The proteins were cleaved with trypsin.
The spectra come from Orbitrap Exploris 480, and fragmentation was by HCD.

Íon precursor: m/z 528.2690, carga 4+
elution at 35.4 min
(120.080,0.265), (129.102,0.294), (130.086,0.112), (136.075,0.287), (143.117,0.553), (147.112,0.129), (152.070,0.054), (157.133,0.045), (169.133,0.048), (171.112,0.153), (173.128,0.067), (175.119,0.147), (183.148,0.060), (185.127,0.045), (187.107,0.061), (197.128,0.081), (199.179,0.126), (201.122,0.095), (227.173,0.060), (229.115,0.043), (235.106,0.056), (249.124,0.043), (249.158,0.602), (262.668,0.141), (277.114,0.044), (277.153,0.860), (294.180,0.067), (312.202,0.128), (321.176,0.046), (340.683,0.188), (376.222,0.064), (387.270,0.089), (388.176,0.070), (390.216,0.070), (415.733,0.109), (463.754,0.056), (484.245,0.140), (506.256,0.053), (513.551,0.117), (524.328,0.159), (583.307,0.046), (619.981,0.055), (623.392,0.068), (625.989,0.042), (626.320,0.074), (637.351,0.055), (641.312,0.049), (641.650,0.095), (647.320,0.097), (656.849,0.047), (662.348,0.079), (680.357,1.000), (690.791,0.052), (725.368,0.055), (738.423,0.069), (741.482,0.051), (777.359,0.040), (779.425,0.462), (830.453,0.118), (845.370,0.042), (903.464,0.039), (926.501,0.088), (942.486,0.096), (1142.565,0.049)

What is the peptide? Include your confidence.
{"AVEM[+15.9949]TLHAVTDSTDVHLVR": "firm"}

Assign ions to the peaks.
| m/z | ion |
|---|---|
| 143.117 | a2 |
| 171.112 | b2 |
| 175.119 | y1 |
| 262.668 | y4 2+ |
| 312.202 | y5 2+ |
| 387.270 | y3 |
| 463.754 | y8 2+ |
| 524.328 | y4 |
| 623.392 | y5 |
| 647.320 | y17 3+ |
| 656.849 | y12 2+ |
| 725.368 | y13 2+ |
| 738.423 | y6 |
| 926.501 | y8 |
| 1142.565 | y10 |

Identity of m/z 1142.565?
What appears at m/z 1142.565 is y10, namely the last 10 residues (TDSTDVHLVR), charge 1+.

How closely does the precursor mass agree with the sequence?
A theoretical m/z of 528.2704 puts the error at -2.6 ppm.

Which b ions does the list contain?
b2.

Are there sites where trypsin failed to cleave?
Count: 0.